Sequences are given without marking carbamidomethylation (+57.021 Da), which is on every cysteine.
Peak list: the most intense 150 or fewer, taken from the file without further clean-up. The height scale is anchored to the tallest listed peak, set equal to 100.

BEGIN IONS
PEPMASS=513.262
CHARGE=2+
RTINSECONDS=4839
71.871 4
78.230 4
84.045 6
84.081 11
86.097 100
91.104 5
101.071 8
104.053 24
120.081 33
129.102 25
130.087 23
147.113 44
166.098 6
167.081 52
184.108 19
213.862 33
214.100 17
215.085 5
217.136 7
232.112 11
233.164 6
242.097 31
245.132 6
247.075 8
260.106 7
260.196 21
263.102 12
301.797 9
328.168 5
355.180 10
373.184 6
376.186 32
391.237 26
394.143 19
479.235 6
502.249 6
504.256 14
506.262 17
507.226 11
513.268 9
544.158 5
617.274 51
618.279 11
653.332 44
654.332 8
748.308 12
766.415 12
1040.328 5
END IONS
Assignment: QMIFDMLK
Est. probability: 0.99
Modifications: none | Chemical formula: C46H76N10O12S2 | Monoisotopic mass: 1024.5086 Da | Intensity explained: 77% | Backbone bonds with an ion: 6 of 7 | Order not fixed by the main ion series: Q1-M2
What each peak is:
147.11	y1
260.20	y2
391.24	y3
506.26	y4
653.33	y5
766.42	y6
260.11	b2
129.10	y1-18
130.09	y1-17
242.10	b2-18
355.18	b3-18
502.25	b4-18
617.27	b5-18
748.31	b6-18
101.07	a1
232.11	a2
504.26	prec-18^2
217.14	internal MI-28
245.13	internal MI
247.08	internal DM
263.10	internal FD
376.19	internal IFD
394.14	internal FDM
507.23	internal MIFD
84.05	imm. Q-17
84.08	imm. K-17
86.10	imm. L/I
104.05	imm. M
120.08	imm. F
618.28	b5-18 M+1
654.33	y5 M+1

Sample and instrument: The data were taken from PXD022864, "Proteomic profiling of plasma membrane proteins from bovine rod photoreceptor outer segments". The study's record names Bos taurus and Mus musculus. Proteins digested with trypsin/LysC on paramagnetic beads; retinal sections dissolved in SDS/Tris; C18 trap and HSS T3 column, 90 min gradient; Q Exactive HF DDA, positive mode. The sample: material: retina serial section; section number: 2. Digestion was done with trypsin. Fragmentation by HCD; spectra measured on Q Exactive HF.